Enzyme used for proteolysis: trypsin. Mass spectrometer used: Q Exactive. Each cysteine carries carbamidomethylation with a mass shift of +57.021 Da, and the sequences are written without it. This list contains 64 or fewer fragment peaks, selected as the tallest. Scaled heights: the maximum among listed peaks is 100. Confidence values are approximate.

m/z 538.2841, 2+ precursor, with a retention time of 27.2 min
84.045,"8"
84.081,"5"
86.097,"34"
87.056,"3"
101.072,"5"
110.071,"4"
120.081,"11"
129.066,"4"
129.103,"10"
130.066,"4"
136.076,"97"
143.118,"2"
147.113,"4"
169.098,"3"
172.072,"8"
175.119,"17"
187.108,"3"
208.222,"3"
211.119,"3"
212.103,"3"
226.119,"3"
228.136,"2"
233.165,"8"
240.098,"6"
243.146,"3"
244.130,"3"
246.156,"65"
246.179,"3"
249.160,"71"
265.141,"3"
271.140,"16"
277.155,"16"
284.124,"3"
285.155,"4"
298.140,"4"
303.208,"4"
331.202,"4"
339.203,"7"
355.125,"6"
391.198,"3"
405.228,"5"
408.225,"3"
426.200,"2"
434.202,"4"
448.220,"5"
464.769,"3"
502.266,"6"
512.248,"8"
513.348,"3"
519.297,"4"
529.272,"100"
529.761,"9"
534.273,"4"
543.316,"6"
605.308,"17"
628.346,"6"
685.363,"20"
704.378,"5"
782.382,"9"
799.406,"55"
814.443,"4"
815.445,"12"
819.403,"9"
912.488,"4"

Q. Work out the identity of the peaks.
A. {"immonium L/I": 86.097, "immonium N": 87.056, "immonium Y": 136.076, "internal PA": 169.098, "internal NG": 172.072, "y1": 175.119, "internal LN": 228.136, "y2": 246.156, "a2": 249.160, "y5²⁺": 265.141, "internal NGV": 271.140, "b2": 277.155, "internal PAD": 284.124, "internal LNG": 285.155, "b3": 391.198, "b4": 448.220, "y5-NH3": 512.248, "y5": 529.272, "y6": 628.346, "y7": 685.363, "y8-NH3": 782.382, "y8": 799.406, "y9": 912.488}

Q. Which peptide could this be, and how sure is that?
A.
  YLNGVPADAR [very high]

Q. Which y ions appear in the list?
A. y1, y2, y5, y6, y7, y8 and y9.

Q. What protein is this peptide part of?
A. L-glyceraldehyde 3-phosphate reductase (C5615_00595, A0A2S8J5B9, Burkholderia cepacia), residues 234 to 243 (other genes whose proteins hold it: 14).

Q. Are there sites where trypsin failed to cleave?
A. There are none.

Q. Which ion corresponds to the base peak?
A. What appears at m/z 529.272 is y5, namely the last 5 residues (PADAR), charge 1+.